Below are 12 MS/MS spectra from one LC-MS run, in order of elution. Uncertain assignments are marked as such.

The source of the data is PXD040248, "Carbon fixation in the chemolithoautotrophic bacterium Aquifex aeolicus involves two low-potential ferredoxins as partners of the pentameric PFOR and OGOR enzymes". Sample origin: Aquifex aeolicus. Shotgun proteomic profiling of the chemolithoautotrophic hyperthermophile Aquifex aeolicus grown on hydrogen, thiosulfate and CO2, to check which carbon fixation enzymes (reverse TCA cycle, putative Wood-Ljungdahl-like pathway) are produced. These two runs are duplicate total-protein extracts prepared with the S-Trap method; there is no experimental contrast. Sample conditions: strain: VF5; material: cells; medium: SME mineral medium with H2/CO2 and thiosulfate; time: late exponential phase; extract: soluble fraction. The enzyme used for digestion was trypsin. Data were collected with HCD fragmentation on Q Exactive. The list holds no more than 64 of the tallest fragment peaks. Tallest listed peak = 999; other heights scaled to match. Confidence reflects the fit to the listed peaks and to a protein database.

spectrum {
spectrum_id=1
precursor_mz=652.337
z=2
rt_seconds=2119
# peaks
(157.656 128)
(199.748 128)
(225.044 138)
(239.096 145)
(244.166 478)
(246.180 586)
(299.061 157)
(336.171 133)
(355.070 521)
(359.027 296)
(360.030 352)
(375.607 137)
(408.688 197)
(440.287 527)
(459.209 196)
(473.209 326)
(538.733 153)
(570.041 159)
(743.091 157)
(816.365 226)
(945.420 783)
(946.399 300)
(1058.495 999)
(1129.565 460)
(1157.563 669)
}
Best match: IC(+57.02)RNEE(+14.02)ELVK
P(correct): 15%
Could also be: IC(+57.02)RNE(+14.02)EELVK [15%]; IC(+57.02)R(+14.02)NEEELVK [10%]
Too few site-determining ions to place the modification firmly.
Fragment annotation, assuming the first: 246.180 y2 | 408.688 b6 2+ | 473.209 b7 2+ | 816.365 b6 | 1058.495 b8 | 1129.565 a9 | 1157.563 b9

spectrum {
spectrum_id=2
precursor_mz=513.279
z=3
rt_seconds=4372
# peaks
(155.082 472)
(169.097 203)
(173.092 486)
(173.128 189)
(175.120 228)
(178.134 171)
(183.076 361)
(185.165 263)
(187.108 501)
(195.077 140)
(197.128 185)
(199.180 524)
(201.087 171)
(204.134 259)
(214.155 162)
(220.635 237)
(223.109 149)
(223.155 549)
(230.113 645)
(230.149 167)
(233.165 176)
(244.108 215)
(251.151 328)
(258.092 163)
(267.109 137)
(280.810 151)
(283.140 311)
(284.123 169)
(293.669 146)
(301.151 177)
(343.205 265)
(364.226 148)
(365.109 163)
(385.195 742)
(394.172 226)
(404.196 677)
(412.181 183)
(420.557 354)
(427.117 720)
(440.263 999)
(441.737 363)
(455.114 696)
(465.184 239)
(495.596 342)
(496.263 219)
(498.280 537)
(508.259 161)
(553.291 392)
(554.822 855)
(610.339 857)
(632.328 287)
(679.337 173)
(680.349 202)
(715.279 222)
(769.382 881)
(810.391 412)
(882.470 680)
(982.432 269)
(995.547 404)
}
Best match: EATQILIHEEGIK(+57.02)
P(correct): 25%
Could also be: EATQILIHE(+57.02)EGIK [25%]; EATQILIHEE(+57.02)GIK [20%]
Too few site-determining ions to place the modification firmly.
Fragment annotation, assuming the first: 173.092 a2 | 183.076 b2-H2O | 187.108 y1-NH3 | 201.087 b2 | 204.134 y1 | 283.140 int. ATQ-H2O | 284.123 b3-H2O | 301.151 int. ATQ | 385.195 y6 2+ | 412.181 b4-H2O | 441.737 y7 2+ | 498.280 y8 2+ | 554.822 y9 2+ | 610.339 y10-NH3 2+ | 632.328 y5 | 769.382 y6 | 882.470 y7 | 995.547 y8

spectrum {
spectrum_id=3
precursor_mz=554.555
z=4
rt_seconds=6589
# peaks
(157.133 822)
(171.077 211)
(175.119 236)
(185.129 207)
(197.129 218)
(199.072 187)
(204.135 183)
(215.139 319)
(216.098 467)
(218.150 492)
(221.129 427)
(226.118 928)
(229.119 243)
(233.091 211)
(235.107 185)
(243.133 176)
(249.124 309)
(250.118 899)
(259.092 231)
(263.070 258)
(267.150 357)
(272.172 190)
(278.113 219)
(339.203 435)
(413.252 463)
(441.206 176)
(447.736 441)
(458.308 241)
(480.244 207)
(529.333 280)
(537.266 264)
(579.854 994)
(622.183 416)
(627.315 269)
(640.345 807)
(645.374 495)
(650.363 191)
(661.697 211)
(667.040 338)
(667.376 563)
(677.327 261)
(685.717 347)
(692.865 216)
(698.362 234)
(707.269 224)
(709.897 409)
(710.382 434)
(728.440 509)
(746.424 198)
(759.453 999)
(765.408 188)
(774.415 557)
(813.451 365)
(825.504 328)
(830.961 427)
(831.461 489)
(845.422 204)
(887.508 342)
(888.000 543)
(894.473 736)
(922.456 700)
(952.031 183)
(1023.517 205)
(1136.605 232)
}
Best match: TNPQIIEEMTGIKPYKVPR via the M+1 peak
P(correct): 99%
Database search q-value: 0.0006
From protein: ATP-dependent dethiobiotin synthetase BioD (bioD, O66832)
Residues the ladder does not order: T1-N2, P3-Q4, G11-K13, P14-V17
Fragment annotation: 175.119 y1 | 199.072 b2-NH3 | 216.098 b2 | 272.172 y2 | 339.203 int. PQI | 441.206 b4 | 529.333 y9 2+ | 537.266 b5-NH3 | 579.854 y10 2+ | 645.374 y11 2+ | 667.040 y17 3+ | 667.376 b6 | 709.897 y12 2+ | 759.453 y6 | 765.408 y13-H2O 2+ | 774.415 y13 2+ | 830.961 y14 2+ | 831.461 y14 2+ iso1 | 887.508 y15 2+

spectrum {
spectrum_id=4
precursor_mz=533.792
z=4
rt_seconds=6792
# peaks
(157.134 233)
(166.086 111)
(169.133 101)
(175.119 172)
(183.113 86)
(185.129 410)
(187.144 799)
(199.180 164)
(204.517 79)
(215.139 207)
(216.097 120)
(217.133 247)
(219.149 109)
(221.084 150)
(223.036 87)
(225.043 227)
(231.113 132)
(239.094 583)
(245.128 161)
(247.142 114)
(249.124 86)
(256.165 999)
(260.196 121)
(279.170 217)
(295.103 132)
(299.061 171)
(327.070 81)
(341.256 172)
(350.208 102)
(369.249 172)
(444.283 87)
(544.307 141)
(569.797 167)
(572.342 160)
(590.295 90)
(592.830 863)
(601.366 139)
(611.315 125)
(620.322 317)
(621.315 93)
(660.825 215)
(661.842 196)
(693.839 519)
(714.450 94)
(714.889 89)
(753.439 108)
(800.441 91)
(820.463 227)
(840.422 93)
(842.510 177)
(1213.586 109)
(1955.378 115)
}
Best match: ANVTFGLPFPPEIKEESKK via the M+1 peak
P(correct): 90%
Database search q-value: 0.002
From protein: Universal stress protein Aq_178 (aq_178, O66565)
Residues the ladder does not order: A1-G6, P11-K14, E15-K19
Fragment annotation: 544.307 y9 2+ | 590.295 b6 | 592.830 y10 2+ | 620.322 y5 | 714.889 y12 2+ | 800.441 b8

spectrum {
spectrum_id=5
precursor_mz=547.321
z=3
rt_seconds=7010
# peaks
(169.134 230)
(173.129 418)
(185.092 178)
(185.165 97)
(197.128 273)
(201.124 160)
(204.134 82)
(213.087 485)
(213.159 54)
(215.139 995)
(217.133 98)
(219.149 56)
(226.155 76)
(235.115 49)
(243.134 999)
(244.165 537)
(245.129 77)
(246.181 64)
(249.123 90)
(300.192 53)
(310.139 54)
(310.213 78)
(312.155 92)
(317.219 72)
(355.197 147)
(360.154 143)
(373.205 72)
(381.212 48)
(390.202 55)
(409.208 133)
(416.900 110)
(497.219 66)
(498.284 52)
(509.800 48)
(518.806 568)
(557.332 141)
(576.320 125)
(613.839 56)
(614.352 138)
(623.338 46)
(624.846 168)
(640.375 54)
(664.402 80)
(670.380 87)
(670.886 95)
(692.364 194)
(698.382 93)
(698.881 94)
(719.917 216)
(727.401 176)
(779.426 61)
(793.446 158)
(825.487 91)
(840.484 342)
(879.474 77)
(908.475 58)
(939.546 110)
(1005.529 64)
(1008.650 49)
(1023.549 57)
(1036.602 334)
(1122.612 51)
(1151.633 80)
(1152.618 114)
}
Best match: TVVIELRVDPAELGK via the M+1 peak
P(correct): 80%
Fragment annotation: 173.129 a2 | 201.124 b2 | 204.134 y2 | 300.192 b3 | 317.219 y3 | 613.839 y11 2+ | 614.352 y6 | 670.380 y12 2+ | 670.886 y12 2+ iso1 | 719.917 y13 2+

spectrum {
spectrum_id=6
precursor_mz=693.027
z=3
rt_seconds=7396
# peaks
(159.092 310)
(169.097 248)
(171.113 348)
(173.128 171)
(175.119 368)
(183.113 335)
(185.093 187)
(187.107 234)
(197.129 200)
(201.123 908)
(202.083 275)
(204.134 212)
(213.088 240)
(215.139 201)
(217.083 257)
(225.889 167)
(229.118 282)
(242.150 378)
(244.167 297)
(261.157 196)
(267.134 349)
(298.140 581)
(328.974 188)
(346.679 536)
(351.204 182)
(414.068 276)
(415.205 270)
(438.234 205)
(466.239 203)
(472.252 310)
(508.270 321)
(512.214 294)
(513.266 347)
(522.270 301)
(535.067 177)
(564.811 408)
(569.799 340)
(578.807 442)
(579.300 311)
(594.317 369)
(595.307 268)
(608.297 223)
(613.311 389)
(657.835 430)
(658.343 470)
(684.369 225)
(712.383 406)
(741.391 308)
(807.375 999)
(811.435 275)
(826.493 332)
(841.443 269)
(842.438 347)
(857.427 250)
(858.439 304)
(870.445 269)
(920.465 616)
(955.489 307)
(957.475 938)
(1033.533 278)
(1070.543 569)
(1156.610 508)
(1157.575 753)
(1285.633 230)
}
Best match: LKNREDWTLIDPYWAR via the M+1 peak
P(correct): 90%
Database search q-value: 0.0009
From protein: Ribonucleoside-diphosphate reductase subunit alpha (nrdA, O66503)
Residues the ladder does not order: L1-T8, Y13-A15
Fragment annotation: 159.092 imm(W) | 175.119 y1 | 346.679 y5 2+ | 415.205 y3-NH3 | 508.270 y8-H2O 2+ | 513.266 b8-H2O 2+ | 522.270 b8 2+ | 569.799 b9-H2O 2+ | 578.807 b9 2+ | 595.307 y4 | 741.391 b12 2+ | 807.375 y6 | 920.465 y7 | 1033.533 y8 | 1156.610 b9

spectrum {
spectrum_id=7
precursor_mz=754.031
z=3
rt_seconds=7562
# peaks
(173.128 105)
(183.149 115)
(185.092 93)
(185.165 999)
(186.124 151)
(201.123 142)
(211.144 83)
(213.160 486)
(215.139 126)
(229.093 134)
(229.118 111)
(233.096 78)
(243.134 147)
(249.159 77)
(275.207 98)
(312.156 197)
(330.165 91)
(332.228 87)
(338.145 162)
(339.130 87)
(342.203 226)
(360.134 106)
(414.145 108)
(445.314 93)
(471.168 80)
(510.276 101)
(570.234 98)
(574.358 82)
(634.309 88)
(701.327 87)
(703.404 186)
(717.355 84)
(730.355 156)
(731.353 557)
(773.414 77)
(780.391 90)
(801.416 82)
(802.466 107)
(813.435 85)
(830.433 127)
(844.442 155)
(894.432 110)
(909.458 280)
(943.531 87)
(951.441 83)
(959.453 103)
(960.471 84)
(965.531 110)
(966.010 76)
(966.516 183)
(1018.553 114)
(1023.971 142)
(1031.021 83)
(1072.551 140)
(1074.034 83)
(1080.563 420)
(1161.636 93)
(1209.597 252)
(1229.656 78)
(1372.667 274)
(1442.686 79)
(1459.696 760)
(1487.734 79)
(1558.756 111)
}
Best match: VLEMNNVSYEDYVEELGKK via the M+1 peak
P(correct): 99%
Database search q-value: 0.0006
From protein: Phosphoribosylformylglycinamidine cyclo-ligase (purM, O66968)
Residues the ladder does not order: V1-L2, M4-N6
Fragment annotation: 185.165 a2 | 186.124 int. GK | 201.123 int. VE-CO | 213.160 b2 | 215.139 int. LE-CO | 229.093 int. NN | 229.118 int. VE | 243.134 int. LE | 275.207 y2 | 332.228 y3 | 342.203 b3 | 360.134 int. MNN | 445.314 y4 | 574.358 y5 | 701.327 b6 | 703.404 y6 | 730.355 y12 2+ | 802.466 y7 | 959.453 y16 2+ | 965.531 y8 | 1023.971 y17 2+ | 1080.563 y9 | 1209.597 y10 | 1372.667 y11 | 1442.686 y12-NH3 | 1459.696 y12 | 1558.756 y13

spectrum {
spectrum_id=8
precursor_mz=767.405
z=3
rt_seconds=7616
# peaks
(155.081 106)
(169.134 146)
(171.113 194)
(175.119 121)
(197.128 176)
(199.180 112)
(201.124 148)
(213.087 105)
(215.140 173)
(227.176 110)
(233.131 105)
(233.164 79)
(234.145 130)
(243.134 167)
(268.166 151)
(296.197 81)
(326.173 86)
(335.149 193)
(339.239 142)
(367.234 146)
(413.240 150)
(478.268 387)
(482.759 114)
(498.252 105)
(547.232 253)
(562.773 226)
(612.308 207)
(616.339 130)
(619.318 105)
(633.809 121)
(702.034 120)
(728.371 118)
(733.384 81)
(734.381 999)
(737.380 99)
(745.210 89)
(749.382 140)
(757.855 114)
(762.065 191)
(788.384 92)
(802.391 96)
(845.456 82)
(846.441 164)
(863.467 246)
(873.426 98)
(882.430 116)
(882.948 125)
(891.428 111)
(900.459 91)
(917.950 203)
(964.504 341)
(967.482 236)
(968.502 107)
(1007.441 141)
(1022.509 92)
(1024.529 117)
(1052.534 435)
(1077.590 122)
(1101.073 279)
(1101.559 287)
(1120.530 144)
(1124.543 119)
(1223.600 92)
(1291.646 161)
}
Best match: VPGLVAHAYEE(+57.02)LTQEKPFSK
P(correct): 25%
Could also be: VPGLVAH(+57.02)AYEELTQEKPFSK [25%]; VPGLVAHAYE(+57.02)ELTQEKPFSK [20%]
Too few site-determining ions to place the modification firmly.
Fragment annotation, assuming the first: 169.134 a2 | 197.128 b2 | 234.145 y2 | 268.166 int. PGL | 339.239 a4 | 367.234 b4 | 478.268 y4 | 482.759 y8 2+ | 612.308 b11 2+ | 734.381 y19 3+ | 845.456 y7-H2O | 846.441 y7-NH3 | 863.467 y7 | 873.426 y14-H2O 2+ | 882.430 y14 2+ | 917.950 y15 2+ | 964.504 y8 | 967.482 y16 2+ | 1052.534 y18 2+ | 1077.590 y9 | 1101.073 y19 2+ | 1223.600 b11

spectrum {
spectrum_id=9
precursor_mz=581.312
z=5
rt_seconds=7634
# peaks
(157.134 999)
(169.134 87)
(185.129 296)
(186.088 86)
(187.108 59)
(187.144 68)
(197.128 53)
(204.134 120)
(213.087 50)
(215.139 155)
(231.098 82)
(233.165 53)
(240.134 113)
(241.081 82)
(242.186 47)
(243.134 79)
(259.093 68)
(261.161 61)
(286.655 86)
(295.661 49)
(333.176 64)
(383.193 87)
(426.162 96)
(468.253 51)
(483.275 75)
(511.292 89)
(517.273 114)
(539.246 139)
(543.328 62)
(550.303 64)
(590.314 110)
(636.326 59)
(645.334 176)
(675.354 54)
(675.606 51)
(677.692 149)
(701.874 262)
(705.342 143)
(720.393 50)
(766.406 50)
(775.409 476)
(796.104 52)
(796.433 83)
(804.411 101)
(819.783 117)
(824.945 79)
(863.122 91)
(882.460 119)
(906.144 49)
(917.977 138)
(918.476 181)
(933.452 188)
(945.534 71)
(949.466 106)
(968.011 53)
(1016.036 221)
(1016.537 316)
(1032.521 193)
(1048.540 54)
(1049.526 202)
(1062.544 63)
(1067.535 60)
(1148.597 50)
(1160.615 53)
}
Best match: ALEEANLKPVADVFLEKVEVDEKEGK via the M+3 peak
P(correct): 90%
Could also be: ALEEAN(+0.98)LKPVADVFLEKVEVDEKEGK via the M+2 peak [10%]
A deamidated peptide is hard to tell from a heavier isotope of the unmodified one.
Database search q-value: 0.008
From protein: Trigger factor (tig, O67358)
Residues the ladder does not order: A1-L2, N6-L7, P9-V10, E22-K23
Fragment annotation, assuming the first: 157.134 a2 | 169.134 int. PV-CO | 185.129 b2 | 186.088 int. AN | 187.108 y2-NH3 | 197.128 int. PV | 204.134 y2 | 215.139 int. LE-CO | 231.098 int. EE-CO | 233.165 int. FL-CO | 241.081 int. EE-H2O | 242.186 int. LK | 243.134 int. LE | 259.093 int. EE | 261.161 int. FL | 286.655 y5-H2O 2+ | 295.661 y5 2+ | 333.176 y3 | 383.193 int. PVAD | 468.253 y12 3+ | 517.273 y13 3+ | 550.303 y14 3+ | 590.314 y5 | 636.326 y11-H2O 2+ | 645.334 y11 2+ | 677.692 y18 3+ | 701.874 y12 2+ | 705.342 y6 | 720.393 y19 3+ | 766.406 y13-H2O 2+ | 775.409 y13 2+ | 796.104 y21 3+ | 796.433 y21 3+ iso1 | 804.411 y7 | 819.783 y22 3+ | 824.945 y14 2+ | 882.460 y15 2+ | 917.977 y16 2+ | 918.476 b25 3+ | 933.452 y8 | 1016.036 y18 2+ | 1016.537 y18 2+ iso1 | 1032.521 y9 | 1160.615 y10

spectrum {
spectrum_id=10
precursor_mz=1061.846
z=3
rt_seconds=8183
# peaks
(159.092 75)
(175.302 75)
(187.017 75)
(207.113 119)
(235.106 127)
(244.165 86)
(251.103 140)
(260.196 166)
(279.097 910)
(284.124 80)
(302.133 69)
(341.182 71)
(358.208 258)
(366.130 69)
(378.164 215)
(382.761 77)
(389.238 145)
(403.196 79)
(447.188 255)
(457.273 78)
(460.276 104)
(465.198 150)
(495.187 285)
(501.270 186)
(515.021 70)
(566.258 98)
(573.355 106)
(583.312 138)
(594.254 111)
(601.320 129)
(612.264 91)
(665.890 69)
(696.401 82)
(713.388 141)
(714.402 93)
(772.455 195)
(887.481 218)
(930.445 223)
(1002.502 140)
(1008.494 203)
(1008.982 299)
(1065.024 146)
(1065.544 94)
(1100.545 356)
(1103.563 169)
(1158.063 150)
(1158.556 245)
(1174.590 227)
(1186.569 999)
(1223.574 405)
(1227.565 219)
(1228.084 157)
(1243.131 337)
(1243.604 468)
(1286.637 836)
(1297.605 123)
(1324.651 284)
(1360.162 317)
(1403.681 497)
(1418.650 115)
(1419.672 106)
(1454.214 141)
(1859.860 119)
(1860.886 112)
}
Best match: YDVSFSLGDALRPGC(+71.04)IEDATDDAQLAELK
P(correct): 70%
Fragment annotation: 207.113 int. SF-CO | 235.106 int. SF | 251.103 a2 | 260.196 y2 | 279.097 b2 | 284.124 int. DVS-H2O | 302.133 int. DVS | 378.164 b3 | 389.238 y3 | 447.188 b4-H2O | 460.276 y4 | 465.198 b4 | 573.355 y5 | 594.254 b5-H2O | 612.264 b5 | 772.455 y7 | 887.481 y8 | 930.445 y17 2+ | 1002.502 y9 | 1008.494 y18 2+ | 1065.024 y19 2+ | 1100.545 y20 2+ | 1103.563 y10 | 1158.063 y21 2+ | 1158.556 y21 2+ iso1 | 1174.590 y11 | 1186.569 y22 2+ | 1286.637 y24 2+ | 1324.651 b12 | 1360.162 y25 2+ | 1403.681 y26 2+ | 1418.650 y13 | 1859.860 y17

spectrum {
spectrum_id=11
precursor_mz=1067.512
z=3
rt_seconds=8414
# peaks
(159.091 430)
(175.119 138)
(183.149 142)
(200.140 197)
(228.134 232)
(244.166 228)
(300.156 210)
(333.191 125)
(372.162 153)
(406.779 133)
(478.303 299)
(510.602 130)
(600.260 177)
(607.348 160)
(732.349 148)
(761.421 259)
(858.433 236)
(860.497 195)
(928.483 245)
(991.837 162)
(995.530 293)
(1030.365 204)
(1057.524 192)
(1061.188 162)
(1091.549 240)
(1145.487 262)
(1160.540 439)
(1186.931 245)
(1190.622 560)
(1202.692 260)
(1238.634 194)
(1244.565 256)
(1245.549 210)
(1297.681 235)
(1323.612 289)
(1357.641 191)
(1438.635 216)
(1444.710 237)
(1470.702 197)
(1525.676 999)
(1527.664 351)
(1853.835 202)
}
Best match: IDAKPQGAFYVWANISDYSTDSYEFALK via the M+1 peak
P(correct): 80%
Could also be: IDAKPQGAFYVWAN(+0.98)ISDYSTDSYEFALK [10%]
A deamidated peptide is hard to tell from a heavier isotope of the unmodified one.
From protein: Aminotransferase (AspC family) (aspC3, O66737)
Fragment annotation, assuming the first: 159.091 imm(W) | 200.140 int. AK | 228.134 int. NI | 300.156 b3 | 478.303 y4 | 607.348 y5 | 928.483 b9 | 1061.188 precursor-H2O 3+ | 1091.549 b10 | 1160.540 y10 | 1190.622 b11 | 1323.612 y11 | 1438.635 y12 | 1525.676 y13

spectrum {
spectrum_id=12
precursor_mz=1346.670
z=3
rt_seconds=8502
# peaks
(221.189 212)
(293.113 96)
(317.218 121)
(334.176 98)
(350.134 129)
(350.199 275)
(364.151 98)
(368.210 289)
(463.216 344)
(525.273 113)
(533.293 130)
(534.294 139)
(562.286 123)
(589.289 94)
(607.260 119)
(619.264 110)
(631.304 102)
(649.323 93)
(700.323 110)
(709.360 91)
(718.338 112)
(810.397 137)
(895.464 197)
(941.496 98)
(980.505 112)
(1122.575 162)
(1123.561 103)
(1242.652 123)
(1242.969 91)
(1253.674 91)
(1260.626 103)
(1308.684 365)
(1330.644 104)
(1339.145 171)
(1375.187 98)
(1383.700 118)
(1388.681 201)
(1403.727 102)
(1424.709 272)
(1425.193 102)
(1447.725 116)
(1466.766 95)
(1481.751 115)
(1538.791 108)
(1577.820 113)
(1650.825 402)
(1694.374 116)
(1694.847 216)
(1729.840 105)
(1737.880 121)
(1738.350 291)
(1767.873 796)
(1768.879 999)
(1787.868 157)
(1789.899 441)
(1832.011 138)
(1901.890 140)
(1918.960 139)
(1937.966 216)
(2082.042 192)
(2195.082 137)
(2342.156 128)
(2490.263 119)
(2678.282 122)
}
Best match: LGYEVSSPENLAVGMFFLYEPVEDKVEEAFISEGIK via the M+2 peak
P(correct): 90%
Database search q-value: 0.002
From protein: Glutamate synthase [NADPH] large chain (gltB, O67512)
Residues the ladder does not order: L1-Y3, P8-A12, G14-F16, P21-V26, E27-I31, S32-E33, G34-K36
Fragment annotation: 317.218 y3 | 334.176 b3 | 350.134 int. GYE | 463.216 b4 | 533.293 y5 | 534.294 a5 | 562.286 b5 | 631.304 b6-H2O | 649.323 b6 | 718.338 b7-H2O | 895.464 y16 2+ | 1122.575 y10 | 1260.626 b12 | 1330.644 y23-NH3 2+ | 1339.145 y23 2+ | 1388.681 y24 2+ | 1447.725 y13-NH3 | 1650.825 y29 2+ | 1737.880 y31 2+ | 1789.899 y16 | 1918.960 y17 | 1937.966 b18-NH3 | 2082.042 y18 | 2195.082 y19 | 2342.156 y20